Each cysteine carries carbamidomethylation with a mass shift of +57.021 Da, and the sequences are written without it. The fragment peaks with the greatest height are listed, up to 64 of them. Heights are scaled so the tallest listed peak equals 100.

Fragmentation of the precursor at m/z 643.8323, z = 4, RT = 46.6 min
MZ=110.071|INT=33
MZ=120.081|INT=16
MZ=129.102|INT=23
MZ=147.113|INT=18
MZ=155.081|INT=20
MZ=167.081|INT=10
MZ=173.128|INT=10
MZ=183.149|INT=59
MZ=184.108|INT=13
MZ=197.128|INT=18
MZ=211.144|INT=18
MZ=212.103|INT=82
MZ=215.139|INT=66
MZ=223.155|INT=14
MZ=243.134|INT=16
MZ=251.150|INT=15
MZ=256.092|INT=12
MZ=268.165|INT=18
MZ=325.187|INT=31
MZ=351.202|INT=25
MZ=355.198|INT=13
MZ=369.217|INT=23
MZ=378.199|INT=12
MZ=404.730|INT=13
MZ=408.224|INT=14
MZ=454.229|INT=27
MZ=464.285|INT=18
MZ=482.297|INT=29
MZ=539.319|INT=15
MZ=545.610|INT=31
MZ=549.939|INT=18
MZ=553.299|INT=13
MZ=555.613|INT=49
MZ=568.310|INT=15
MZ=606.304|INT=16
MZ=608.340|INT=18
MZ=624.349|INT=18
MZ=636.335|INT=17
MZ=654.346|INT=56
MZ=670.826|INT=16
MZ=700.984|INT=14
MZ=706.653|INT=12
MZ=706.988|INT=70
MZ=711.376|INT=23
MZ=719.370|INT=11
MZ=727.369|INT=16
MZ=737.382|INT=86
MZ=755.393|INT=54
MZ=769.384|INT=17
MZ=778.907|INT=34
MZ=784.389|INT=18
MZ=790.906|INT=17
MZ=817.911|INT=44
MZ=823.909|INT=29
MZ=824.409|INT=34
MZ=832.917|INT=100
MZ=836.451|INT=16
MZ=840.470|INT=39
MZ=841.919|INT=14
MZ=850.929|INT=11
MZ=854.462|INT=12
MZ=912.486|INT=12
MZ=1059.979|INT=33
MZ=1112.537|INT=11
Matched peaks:
ion	m/z
y1	147.113
y3	408.224
b2	155.081
b3	268.165
b4	369.217
b5	482.297
b6	539.319
b7	654.346
b8	755.393
b9	854.462
y1-H2O	129.102
y13-H2O++	850.929
b4-H2O	351.202
b5-H2O	464.285
b7-H2O	636.335
b8-H2O	737.382
b9-H2O	836.451
int. PNL	325.187
int. PNLE	454.229
int. PNLEV	553.299
Imm-H	110.071
Imm-F	120.081
Best match: PGITLGDTVPNLEVETTHK(hex)NFK (30%); alternatively something else (70%)
Precursor neutral mass: 2571.300 Da

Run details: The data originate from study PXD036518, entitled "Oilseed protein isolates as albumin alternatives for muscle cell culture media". Conditions of this sample: organism: Brassica napus; material: rapeseed protein isolate; extract: alkaline extraction, acid precipitation, soluble at pH 7.2, ultrafiltration 3 kDa. Cleaved with trypsin. Instrument: Orbitrap Exploris 480 (fragmentation by HCD).